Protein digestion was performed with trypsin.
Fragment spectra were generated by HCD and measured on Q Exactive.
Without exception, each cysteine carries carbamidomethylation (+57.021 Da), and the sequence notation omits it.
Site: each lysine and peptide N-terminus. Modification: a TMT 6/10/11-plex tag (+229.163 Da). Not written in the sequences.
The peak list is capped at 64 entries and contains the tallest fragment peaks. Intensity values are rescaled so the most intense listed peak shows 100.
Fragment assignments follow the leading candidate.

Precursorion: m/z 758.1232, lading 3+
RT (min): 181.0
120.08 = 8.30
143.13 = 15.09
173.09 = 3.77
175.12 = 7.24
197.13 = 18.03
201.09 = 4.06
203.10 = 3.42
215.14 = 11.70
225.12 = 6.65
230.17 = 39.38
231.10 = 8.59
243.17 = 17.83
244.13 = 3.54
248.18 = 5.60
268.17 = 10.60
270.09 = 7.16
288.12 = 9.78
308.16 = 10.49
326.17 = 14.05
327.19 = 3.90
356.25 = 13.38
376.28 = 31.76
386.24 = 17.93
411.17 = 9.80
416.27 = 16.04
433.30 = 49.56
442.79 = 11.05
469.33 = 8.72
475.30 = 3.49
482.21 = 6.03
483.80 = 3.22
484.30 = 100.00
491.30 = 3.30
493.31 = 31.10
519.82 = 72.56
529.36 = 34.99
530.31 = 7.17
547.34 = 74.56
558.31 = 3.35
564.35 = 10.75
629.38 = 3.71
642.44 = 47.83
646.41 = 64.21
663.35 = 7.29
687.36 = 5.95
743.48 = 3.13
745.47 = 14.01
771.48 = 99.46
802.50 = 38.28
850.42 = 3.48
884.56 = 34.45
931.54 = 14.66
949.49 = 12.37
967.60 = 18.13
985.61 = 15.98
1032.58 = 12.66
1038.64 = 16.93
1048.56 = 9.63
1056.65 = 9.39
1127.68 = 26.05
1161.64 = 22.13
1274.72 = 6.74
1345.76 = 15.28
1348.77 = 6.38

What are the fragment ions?
internal-TA: 173.09
internal-LT-H2O: 197.13
internal-TE-CO: 203.10
internal-LT: 215.14
tag ion: 230.17
internal-TE: 231.10
internal-TAA: 244.13
internal-TEG: 288.12
y(1): 376.28
b(2): 416.27
y(2): 433.30
b(3): 529.36
y(3)-NH3: 530.31
y(3): 547.34
y(4)-NH3: 629.38
b(4): 642.44
y(4): 646.41
a(5): 743.48
y(5): 745.47
b(5): 771.48
y(6): 802.50
b(6): 884.56
y(7): 931.54
b(7)-H2O: 967.60
b(7): 985.61
y(8): 1032.58
b(8)-H2O: 1038.64
b(8): 1056.65
b(9): 1127.68

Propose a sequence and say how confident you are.
SVLLELTAALTEGVVNGK, firm, 99%

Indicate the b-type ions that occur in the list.
b2, b3, b4, b5, b6, b7, b8 and b9.